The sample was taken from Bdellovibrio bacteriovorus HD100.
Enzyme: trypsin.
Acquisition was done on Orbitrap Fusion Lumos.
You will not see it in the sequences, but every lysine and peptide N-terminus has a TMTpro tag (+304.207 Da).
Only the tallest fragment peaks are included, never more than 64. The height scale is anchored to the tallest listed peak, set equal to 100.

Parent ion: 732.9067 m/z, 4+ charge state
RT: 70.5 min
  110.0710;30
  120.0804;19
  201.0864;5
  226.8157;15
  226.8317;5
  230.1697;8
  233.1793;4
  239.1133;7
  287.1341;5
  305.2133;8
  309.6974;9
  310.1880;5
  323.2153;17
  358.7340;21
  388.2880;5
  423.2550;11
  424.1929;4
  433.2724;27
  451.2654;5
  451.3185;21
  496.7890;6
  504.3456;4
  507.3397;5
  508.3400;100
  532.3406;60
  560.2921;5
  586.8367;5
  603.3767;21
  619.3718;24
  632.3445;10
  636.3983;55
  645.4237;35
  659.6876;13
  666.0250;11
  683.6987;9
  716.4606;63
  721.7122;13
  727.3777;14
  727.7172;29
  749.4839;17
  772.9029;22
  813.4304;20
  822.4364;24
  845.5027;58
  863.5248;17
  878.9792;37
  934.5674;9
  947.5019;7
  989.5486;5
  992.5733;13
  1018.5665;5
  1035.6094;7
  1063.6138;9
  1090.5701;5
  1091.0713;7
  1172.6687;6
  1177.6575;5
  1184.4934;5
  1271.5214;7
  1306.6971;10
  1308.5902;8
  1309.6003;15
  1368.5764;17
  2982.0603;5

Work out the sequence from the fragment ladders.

Taking the precursor at m/z 732.9067 with its charge of 4+, we get a neutral mass of 2927.598 Da.

y ladder, read from the C-terminal end, beginning with water plus a proton (19.018):
y1 451.3185: +432.3007 = K(+304.21)
y2 508.3400: +57.0215 = G
y3 636.3983: +128.0583 = Q
y4 749.4839: +113.0856 = L/I
y5 863.5248: +114.0409 = N
y6 934.5674: +71.0426 = A
y7 1035.6094: +101.0420 = T
y8 1172.6687: +137.0593 = H
Step from the final y ion to the whole peptide (MH+): 1755.94 = an unresolved gap

Series: b; read from: N-terminus; start: a proton (1.007):
b1 433.2724: +432.2651 = Q with the terminal +304.21
b2 532.3406: +99.0682 = V
b3 645.4237: +113.0831 = L/I
b4 716.4606: +71.0369 = A
b5 845.5027: +129.0421 = E
b6 992.5733: +147.0706 = F
b7 1063.6138: +71.0405 = A
b8 1177.6575: +114.0437 = N
b9 1306.6971: +129.0396 = E

Across the two ladders, b 1306.6971 to the complement of y 1172.6687: 450.25 = an unresolved gap

Result: QVLAEFANE<450.25>HTANLQGK, incomplete where a mass is shown. Read L as L or I.

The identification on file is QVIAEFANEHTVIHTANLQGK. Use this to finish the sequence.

HTVI weighs 450.259, for the gap of 450.25.
Calculated mass 2927.611 Da; observed 2927.598 Da.

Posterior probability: 0.99
Ion assignments: 110.0710 H immonium; 120.0804 F immonium; 201.0864 AE internal; 239.1133 HT internal; 287.1341 TAN internal; 305.2133 cleaved tag; 310.1880 y3-NH3++; 424.1929 HTAN internal; 433.2724 b1; 451.2654 HTVI internal; 451.3185 y1; 504.3456 a2; 508.3400 y2; 532.3406 b2; 586.8367 y8++; 619.3718 y3-NH3; 636.3983 y3; 645.4237 b3; 716.4606 b4; 727.3777 b17+++; 727.7172 b17+++ iso1; 749.4839 y4; 772.9029 b11++; 813.4304 b12-H2O++; 822.4364 b12++; 845.5027 b5; 863.5248 y5; 878.9792 b13++; 934.5674 y6; 947.5019 b14++; 992.5733 b6; 1035.6094 y7; 1063.6138 b7; 1090.5701 b17++; 1091.0713 b17++ iso1; 1172.6687 y8; 1177.6575 b8; 1306.6971 b9
Likely also present: NLALLPSGSDSYDTFHR, charge 3, m/z 733.04; its peaks: 560.2921 y4; 603.3767 b3; 1184.4934 y10; 1271.5214 y11; 1368.5764 y12